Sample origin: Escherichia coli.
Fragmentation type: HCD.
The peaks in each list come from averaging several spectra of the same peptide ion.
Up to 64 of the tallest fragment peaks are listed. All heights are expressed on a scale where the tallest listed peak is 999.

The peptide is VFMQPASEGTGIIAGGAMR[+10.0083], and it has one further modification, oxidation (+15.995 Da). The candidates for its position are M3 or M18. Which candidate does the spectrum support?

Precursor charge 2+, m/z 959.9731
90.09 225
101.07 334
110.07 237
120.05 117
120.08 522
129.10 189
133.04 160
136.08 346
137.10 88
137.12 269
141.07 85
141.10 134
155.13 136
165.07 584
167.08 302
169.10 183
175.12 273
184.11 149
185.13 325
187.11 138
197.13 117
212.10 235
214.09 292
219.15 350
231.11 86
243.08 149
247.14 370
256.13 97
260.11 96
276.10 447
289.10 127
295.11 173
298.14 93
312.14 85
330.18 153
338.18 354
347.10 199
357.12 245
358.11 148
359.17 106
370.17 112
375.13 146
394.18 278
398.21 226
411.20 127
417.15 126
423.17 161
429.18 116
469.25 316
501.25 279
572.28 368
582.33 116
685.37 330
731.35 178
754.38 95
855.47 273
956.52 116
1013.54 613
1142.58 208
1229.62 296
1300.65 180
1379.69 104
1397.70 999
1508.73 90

Site = M3; peptide = VFM[+15.9949]QPASEGTGIIAGGAMR[+10.0083]. Ion(s) y6 at 572.28, y11 at 1013.54 and y15 at 1397.70: match for M3, no match for M18.

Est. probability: 99%
Peak identities: 1397.70 (y15) | 1013.54 (y11) | 120.08 (imm(F)) | 276.10 (int. M[+15.9949]Q) | 247.14 (b2) | 572.28 (y6) | 219.15 (a2) | 101.07 (imm(Q)) | 685.37 (y7) | 185.13 (y1) | 1229.62 (y13) | 501.25 (y5) | 394.18 (b3) | 855.47 (y9) | 1142.58 (y12) | 169.10 (int. PA) | 1300.65 (y14) | 295.11 (int. FM[+15.9949]) | 423.17 (int. FM[+15.9949]Q) | 330.18 (b3-CH4SO) | 141.10 (int. PA-CO) | 956.52 (y10) | 1379.69 (y15-H2O) | 256.13 (int. PAS) | 260.11 (int. GAM) | 754.38 (y16-H2O++) | 1508.73 (y16-NH3)